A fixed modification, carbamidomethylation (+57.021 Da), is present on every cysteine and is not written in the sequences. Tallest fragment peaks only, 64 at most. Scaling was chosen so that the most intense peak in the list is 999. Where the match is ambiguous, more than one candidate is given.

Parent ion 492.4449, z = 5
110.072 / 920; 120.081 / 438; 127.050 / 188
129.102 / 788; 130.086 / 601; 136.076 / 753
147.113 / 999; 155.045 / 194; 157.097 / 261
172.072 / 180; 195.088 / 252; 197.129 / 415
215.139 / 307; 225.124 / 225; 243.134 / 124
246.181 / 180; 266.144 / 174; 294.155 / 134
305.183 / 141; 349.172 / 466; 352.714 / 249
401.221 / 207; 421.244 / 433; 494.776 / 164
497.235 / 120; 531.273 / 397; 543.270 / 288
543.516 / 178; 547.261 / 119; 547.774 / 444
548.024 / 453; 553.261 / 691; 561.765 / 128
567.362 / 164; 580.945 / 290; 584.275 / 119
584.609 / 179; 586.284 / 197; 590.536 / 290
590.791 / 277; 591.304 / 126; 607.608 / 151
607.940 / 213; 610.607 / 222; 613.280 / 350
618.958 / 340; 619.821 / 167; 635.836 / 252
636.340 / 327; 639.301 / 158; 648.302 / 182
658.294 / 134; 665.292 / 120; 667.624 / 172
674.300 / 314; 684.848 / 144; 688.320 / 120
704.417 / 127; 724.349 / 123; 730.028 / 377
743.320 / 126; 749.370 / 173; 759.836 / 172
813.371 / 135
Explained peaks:
- 147.113: y1
- 110.072: imm H
- 129.102: a2
- 130.086: y1-NH3
- 421.244: y7^2+
- 730.028: y19^3+
- 157.097: b2
- 352.714: y6^2+
- 246.181: y2
- 619.821: y11^2+
- 567.362: y5
- 639.301: b12^2+
- 704.417: y6
- 591.304: y10^2+
Possible peptides:
- VGNPLDRDTDHGPQN[Deamidated]HHAHLVK: 0.65
- VGNPLDRDTDHGPQ[Deamidated]NHHAHLVK: 0.25
The fragments leave the site open.
Measured neutral mass: 2457.188 Da

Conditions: The sample originates from Homo sapiens. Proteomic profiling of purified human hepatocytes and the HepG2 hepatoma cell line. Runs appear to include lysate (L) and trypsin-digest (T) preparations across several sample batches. Experimental condition: method: Q Exactive, LC-MS/MS. Peptides were produced with trypsin as the protease. Fragmentation used: HCD.